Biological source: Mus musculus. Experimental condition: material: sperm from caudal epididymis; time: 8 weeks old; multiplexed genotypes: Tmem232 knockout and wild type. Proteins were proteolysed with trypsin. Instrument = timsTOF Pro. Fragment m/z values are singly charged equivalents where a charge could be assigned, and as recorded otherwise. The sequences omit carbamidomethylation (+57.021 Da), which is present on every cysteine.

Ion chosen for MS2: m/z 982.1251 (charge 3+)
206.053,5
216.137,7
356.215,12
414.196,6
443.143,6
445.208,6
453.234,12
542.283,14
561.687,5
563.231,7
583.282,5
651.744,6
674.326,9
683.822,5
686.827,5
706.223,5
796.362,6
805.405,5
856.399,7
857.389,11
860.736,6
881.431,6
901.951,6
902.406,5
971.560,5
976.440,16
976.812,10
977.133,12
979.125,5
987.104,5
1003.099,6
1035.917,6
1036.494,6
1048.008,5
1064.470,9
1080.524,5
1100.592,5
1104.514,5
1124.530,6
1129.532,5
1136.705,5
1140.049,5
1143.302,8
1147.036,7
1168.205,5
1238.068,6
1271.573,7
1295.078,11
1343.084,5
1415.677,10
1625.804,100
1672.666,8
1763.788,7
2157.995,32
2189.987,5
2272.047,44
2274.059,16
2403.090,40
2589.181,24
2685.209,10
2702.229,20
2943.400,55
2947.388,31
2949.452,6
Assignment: EILDAMNSDCGIPLTHLQVDGGM(+15.99)TANR
Est. probability: 90%
Modified residues: oxidation on M23
Chemical formula: C120H198N36O44S3
Calculated mass: 2943.3525 Da
Precursor error: +0.3 ppm
Explained intensity: 48%
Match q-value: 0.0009
Organism: Mus musculus
Measured neutral mass: 2943.353 Da
Annotation:
m/z 1064.47: y_10
m/z 1415.68: y_13
m/z 1625.80: y_15
m/z 2158.00: y_20
m/z 2272.05: y_21
m/z 2403.09: y_22
m/z 2589.18: y_24
m/z 1295.08: y_24^2
m/z 2702.23: y_25
m/z 356.22: b_3
m/z 542.28: b_5
m/z 2685.21: y_25-NH3
m/z 453.23: b_4-H2O
m/z 856.40: b_8-H2O
m/z 976.44: parent-NH3^3